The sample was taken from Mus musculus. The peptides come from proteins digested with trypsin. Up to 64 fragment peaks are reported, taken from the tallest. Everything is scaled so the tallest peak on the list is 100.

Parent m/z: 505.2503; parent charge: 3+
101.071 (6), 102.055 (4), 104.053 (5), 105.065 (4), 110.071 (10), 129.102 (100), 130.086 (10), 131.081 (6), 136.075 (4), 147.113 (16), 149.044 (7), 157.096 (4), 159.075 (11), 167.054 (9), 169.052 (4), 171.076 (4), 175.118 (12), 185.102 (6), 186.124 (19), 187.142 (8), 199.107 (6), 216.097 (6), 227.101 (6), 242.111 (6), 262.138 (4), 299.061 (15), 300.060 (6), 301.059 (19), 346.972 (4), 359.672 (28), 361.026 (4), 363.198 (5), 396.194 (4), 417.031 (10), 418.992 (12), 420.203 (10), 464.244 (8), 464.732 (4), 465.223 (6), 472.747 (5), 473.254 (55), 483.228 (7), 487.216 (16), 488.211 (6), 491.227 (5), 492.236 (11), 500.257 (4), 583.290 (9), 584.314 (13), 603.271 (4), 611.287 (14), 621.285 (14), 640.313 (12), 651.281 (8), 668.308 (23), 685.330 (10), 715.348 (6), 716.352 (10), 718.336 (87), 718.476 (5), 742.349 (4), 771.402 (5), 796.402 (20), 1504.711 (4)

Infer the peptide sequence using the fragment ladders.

The precursor ion at m/z 505.2503 carries charge 3+, so its neutral mass is 1512.729 Da.

y ladder (C-terminus first), start = water + proton (19.018):
y1 175.118: +156.100 = R
y3 363.198: +188.080 = possibly G + M, or S + T (order not shown)
y4 492.236: +129.038 = E
y5 621.285: +129.049 = E
y6 718.336: +97.051 = P
Remainder from the last y ion to MH+: 795.40 = a gap, not read here

b series, N-terminal end first, starting from the mass of a proton (1.007):
b(n) 185.102: +184.095 = possibly P + S (order not shown)
b(n) 396.194: +211.092 = possibly N + P (order not shown)
b(n) 483.228: +87.034 = S
b(n) 611.287: +128.059 = Q
b(n) 668.308: +57.021 = G
b(n) 796.402: +128.094 = K

These steps get as far as <gap 184.095><gap 211.092>SQGKPEE<gap 188.080>R, leaving the gaps open.

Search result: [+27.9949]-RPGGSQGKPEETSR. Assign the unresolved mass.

[+27.9949]-R weighs 184.096, for the gap of 184.095.
PGG weighs 211.096, for the gap of 211.092.
TS weighs 188.080, for the gap of 188.080.
Peptide mass: 1512.728 Da (calculated).

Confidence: 0.85
Peak identities:
| m/z | ion |
|---|---|
| 175.118 | y1 |
| 363.198 | y3 |
| 492.236 | y4 |
| 621.285 | y5 |
| 718.336 | y6 |
| 359.672 | y6^2 |
| 185.102 | b1 |
| 396.194 | b4 |
| 483.228 | b5 |
| 611.287 | b6 |
| 668.308 | b7 |
| 796.402 | b8 |
| 603.271 | y5-H2O |
| 465.223 | b5-H2O |
| 651.281 | b7-NH3 |
| 583.290 | a6 |
| 640.313 | a7 |
| 101.071 | Imm-Q |
| 102.055 | Imm-E |